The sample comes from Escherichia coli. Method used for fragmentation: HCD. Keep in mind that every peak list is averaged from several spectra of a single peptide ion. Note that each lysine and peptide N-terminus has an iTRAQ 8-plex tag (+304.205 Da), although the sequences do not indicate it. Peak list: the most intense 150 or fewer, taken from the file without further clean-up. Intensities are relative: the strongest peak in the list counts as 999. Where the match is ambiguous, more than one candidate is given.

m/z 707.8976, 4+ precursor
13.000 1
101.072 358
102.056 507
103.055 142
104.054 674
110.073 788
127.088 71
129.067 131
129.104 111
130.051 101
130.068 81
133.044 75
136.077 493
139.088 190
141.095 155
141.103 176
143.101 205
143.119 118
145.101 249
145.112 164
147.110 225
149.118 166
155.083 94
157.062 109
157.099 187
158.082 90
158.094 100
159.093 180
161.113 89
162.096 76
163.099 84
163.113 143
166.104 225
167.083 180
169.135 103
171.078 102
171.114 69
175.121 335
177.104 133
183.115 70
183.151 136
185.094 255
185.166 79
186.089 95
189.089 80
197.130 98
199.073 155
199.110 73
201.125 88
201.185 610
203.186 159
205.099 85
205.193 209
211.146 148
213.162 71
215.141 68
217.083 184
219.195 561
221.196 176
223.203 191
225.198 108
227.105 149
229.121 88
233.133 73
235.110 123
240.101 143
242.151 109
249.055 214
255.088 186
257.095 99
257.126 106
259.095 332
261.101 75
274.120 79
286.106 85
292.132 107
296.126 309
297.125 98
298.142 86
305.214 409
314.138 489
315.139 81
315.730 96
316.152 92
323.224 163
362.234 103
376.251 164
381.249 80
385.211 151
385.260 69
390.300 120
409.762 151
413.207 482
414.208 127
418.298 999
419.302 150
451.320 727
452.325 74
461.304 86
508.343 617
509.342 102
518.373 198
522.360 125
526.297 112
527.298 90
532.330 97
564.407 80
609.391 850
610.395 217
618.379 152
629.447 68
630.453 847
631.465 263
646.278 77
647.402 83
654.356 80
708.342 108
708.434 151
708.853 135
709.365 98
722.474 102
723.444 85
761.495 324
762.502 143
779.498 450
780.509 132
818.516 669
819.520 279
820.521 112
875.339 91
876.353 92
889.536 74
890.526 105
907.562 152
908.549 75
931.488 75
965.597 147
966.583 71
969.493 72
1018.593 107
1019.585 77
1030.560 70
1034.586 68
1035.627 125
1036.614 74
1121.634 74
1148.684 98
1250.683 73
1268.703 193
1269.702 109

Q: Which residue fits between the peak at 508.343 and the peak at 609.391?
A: The distance between the peaks is 101.048, which fits the residue mass of threonine (T), 101.048.

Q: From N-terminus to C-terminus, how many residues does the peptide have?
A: Length: 21 residues.

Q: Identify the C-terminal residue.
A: K, that is, lysine.

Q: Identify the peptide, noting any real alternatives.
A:
1. IVLMGFSSEPSEVIQQGITGK | near certain, 99%

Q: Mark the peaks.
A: 101.07: immonium Q, 102.06: immonium E, 104.05: immonium M, 274.12: int. GFS-H2O, 292.13: int. GFS, 296.13: int. SEP-H2O, 297.13: int. SEP-H2O isotope, 298.14: int. SEV-H2O, 305.21: tag ion, 314.14: int. SEP, 315.14: int. SEP isotope, 316.15: int. SEV, 381.25: y5-H2O++, 390.30: a1, 413.21: int. PSEV, 414.21: int. PSEV isotope, 418.30: b1, 419.30: b1 isotope, 451.32: y1, 452.33: y1 isotope, 508.34: y2, 509.34: y2 isotope, 526.30: int. PSEVI, 609.39: y3, 610.40: y3 isotope, 630.45: b3, 631.47: b3 isotope, 654.36: int. PSEVIQ, 722.47: y4, 761.50: b4, 762.50: b4 isotope, 779.50: y5, 780.51: y5 isotope, 818.52: b5, 819.52: b5 isotope, 820.52: b5 2nd isotope, 889.54: y6-H2O, 890.53: y6-NH3, 907.56: y6, 965.60: b6, 1018.59: y7-NH3, 1019.59: y7-NH3 isotope, 1035.63: y7, 1036.61: y7 isotope, 1121.63: b8-H2O, 1250.68: b9-H2O, 1268.70: b9, 1269.70: b9 isotope

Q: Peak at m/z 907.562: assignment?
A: m/z 907.562 corresponds to y6, i.e. the last 6 residues (QGITGK), charge 1+.

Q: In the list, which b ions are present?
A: b1, b3, b4, b5, b6 and b9.

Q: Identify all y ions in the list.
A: y1, y2, y3, y4, y5, y6 and y7.